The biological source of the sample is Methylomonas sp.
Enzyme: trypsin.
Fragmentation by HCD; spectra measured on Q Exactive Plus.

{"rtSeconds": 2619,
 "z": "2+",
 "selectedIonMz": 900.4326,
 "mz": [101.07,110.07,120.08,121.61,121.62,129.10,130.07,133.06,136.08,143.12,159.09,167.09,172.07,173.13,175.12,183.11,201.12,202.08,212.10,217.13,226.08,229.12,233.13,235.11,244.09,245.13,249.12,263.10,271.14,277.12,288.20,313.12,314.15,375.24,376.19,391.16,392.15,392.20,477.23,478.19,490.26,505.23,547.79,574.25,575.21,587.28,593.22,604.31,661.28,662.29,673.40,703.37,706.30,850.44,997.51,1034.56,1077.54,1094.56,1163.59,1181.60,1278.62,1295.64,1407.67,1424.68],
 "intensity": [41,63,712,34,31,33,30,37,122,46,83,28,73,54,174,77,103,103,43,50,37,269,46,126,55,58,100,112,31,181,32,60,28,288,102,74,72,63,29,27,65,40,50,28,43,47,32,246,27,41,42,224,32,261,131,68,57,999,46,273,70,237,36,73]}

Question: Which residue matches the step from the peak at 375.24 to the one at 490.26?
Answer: Gap of 115.02 observed, consistent with residue mass 115.03 for aspartate (D).

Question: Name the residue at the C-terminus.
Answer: R, that is, arginine.

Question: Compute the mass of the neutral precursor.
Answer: 1798.851 Da, which is the difference m/z − 1.00728 multiplied by 2.

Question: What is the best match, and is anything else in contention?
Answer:
- IDFENSPFFVNDSLR, near certain

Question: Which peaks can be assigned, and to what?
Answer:
120.08	Imm-F
175.12	y1
201.12	a2
202.08	int(NS)
217.13	int(PF-CO)
226.08	int(EN-H2O)
229.12	b2
235.11	int(DF-CO)
244.09	int(EN)
245.13	int(PF)
249.12	int(FE-CO)
263.10	int(DF)
277.12	int(FE)
288.20	y2
375.24	y3
376.19	b3
391.16	int(FEN)
392.15	int(DFE)
392.20	int(PFF)
477.23	a4
478.19	int(FENS)
490.26	y4
505.23	b4
547.79	y9^2+
587.28	y5-NH3
604.31	y5
703.37	y6
706.30	b6
850.44	y7
997.51	y8
1077.54	y9-NH3
1094.56	y9
1163.59	y10-H2O
1181.60	y10
1278.62	y11-NH3
1295.64	y11
1424.68	y12

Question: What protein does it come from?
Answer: Beta-ketoacyl synthase (A1356_02520, A0AA91DAJ8, Methylomonas koyamae), residues 403 to 417.

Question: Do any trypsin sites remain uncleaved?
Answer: It has none.